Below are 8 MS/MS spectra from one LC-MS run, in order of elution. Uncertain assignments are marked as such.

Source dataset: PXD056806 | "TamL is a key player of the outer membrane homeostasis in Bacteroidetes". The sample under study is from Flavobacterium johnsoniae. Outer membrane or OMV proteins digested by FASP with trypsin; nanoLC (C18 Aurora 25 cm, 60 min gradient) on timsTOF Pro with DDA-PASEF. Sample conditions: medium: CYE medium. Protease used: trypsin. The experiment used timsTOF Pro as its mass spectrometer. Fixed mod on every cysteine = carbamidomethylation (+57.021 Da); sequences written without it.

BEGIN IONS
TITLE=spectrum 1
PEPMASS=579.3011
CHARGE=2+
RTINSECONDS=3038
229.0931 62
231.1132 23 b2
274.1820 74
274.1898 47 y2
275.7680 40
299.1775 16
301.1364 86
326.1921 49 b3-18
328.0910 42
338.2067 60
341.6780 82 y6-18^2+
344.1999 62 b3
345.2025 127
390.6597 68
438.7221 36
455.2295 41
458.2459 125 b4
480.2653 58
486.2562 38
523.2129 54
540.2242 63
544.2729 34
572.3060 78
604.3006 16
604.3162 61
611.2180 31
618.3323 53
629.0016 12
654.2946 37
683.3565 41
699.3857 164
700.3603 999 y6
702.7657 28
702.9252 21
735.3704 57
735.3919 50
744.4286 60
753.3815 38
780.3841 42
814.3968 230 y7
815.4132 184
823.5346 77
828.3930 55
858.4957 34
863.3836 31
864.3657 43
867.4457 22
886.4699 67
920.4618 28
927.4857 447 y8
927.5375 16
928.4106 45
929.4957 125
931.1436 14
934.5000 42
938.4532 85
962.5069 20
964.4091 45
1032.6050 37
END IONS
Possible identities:
- MVLNPDVN(+0.98)VR 0.25

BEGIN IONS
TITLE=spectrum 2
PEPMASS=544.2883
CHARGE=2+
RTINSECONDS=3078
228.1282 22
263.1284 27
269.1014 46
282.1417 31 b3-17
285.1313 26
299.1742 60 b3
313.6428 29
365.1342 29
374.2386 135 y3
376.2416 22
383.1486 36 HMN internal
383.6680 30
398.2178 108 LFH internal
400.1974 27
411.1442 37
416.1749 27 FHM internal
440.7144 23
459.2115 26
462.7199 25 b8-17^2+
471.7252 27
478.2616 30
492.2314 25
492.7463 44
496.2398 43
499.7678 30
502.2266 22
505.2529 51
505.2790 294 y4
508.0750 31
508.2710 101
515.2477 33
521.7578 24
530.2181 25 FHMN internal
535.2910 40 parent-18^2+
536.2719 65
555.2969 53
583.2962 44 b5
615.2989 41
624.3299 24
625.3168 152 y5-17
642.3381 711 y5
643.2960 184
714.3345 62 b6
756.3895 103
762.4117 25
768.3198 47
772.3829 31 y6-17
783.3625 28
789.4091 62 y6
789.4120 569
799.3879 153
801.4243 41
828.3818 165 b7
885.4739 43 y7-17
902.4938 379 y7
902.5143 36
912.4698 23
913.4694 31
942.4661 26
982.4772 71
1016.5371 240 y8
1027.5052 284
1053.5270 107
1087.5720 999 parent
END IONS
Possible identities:
- ANLFHMNLK 0.99
Cleavages seen: 7 of 8; Order not shown by the fragments: L8-K9

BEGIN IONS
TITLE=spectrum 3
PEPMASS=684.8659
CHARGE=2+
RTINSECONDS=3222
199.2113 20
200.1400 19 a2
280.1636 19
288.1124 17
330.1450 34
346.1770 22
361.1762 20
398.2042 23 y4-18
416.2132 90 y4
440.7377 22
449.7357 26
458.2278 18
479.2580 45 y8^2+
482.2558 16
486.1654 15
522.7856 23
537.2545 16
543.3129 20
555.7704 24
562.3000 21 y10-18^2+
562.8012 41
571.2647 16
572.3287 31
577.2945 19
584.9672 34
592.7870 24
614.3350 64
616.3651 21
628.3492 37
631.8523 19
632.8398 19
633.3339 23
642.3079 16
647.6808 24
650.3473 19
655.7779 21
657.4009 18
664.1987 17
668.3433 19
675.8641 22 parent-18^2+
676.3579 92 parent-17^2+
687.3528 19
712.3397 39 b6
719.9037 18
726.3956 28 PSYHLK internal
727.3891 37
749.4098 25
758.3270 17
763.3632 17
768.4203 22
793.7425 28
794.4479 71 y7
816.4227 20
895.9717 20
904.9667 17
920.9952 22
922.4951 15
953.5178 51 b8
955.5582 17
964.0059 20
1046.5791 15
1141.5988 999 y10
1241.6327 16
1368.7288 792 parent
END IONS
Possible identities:
- NIPSYHLKPGDK 0.99
Cleavages seen: 5 of 11; Source protein: Small ribosomal subunit protein uS4 (rpsD, A5FN16); Protein's organism: Flavobacterium johnsoniae; Order not shown by the fragments: N1-I2, P3-S4, L7-K8, P9-K12

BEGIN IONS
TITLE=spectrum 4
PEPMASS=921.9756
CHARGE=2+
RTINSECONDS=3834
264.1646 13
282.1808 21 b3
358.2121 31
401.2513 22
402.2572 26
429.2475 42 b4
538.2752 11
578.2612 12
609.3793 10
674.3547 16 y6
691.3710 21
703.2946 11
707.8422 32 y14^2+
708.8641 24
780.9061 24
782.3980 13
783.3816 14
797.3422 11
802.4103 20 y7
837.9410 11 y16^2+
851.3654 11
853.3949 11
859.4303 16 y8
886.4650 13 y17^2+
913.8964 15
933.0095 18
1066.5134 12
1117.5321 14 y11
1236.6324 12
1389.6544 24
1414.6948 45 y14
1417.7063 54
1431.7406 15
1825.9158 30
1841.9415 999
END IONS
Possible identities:
- APLFPTVNGSGQPIN(-17.03)YGK 0.20
- APLFPTVNGSGQ(-17.03)PINYGK 0.15
The site of the modification is ambiguous.

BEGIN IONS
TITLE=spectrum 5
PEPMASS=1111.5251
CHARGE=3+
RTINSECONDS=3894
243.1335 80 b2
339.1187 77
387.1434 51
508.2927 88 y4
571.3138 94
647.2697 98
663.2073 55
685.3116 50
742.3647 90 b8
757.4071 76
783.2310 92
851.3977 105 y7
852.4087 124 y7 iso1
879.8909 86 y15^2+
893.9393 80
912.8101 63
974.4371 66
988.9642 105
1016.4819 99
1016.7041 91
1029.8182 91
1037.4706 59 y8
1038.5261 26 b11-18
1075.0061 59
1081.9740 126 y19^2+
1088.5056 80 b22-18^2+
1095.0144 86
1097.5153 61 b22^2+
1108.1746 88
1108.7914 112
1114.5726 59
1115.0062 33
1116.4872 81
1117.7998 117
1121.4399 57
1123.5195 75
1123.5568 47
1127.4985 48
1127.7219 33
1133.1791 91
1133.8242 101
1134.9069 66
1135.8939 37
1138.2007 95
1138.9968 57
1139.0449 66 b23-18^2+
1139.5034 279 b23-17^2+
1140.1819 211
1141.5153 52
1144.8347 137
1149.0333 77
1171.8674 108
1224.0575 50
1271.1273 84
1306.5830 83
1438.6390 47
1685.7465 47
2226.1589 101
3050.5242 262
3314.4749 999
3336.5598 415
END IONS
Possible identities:
- IEGSAGNIKGEISESTGPSDTYTWNNDVFSR selected as M+1 0.90
Cleavages seen: 8 of 30; Source protein: TonB-dependent receptor, plug (Fjoh_3179, A5FF33); Protein's organism: Flavobacterium johnsoniae; Order not shown by the fragments: I1-E2, G3-I8, K9-I12, S13-T16, G17-Y22, N25-D27, V28-R31

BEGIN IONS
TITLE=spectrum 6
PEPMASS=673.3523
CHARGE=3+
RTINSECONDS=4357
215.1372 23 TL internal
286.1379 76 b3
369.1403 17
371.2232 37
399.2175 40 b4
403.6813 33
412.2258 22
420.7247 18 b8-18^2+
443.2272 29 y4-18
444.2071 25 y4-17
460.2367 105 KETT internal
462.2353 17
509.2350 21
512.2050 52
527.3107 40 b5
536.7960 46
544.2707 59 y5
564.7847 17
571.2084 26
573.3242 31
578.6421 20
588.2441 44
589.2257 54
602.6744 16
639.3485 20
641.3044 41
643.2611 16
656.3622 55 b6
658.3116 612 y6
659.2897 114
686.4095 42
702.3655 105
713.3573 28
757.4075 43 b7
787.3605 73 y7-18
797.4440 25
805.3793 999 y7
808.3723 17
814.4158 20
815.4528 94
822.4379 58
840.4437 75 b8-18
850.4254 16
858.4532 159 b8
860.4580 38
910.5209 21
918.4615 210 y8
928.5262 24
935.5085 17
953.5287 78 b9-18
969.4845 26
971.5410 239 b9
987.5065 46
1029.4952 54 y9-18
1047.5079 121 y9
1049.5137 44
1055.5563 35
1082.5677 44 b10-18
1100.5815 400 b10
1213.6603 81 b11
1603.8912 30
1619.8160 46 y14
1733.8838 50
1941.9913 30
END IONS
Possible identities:
- GDIIKETTLEIFNT(-18.01)QDAK 0.75
- GDIIKETTLEIFNTQD(-18.01)AK 0.10
The site of the modification is ambiguous.

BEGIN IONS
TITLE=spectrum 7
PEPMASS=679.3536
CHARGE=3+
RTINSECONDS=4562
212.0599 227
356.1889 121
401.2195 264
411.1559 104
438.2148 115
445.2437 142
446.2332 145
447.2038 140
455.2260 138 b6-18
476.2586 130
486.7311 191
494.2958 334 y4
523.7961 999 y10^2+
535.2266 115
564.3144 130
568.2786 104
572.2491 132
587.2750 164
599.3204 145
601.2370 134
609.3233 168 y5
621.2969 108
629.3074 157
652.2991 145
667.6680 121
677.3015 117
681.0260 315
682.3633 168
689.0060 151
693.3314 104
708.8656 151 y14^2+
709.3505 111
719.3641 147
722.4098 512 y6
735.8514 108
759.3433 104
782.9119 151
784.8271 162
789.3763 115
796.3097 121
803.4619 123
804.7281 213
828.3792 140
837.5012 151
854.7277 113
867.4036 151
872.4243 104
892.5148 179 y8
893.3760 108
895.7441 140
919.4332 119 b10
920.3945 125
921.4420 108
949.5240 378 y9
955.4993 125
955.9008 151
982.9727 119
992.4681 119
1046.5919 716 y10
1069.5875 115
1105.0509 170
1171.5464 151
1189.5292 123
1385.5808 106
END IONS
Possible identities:
- GGSASIFANNAPGGIIN(+0.98)FISK 0.90
Cleavages seen: 8 of 20; Order not shown by the fragments: G1-F7, A8-N10, G14-I15, F18-K21

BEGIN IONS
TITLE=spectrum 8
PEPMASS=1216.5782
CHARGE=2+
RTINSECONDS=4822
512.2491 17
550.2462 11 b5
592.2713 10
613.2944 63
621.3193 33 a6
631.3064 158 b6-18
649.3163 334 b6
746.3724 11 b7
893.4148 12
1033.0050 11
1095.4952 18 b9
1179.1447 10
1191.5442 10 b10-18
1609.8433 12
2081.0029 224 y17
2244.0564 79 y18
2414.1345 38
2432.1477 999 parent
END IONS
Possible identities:
- TSYPTVPYWNEAAFTIEEWK 0.90
Cleavages seen: 6 of 19; Source protein: Coproporphyrinogen-III oxidase (SAMN05444388_105287, A0A1M5PB90); Protein's organism: Flavobacterium johnsoniae; Order not shown by the fragments: T1-S2, P4-T5, Y8-W9, N10-K20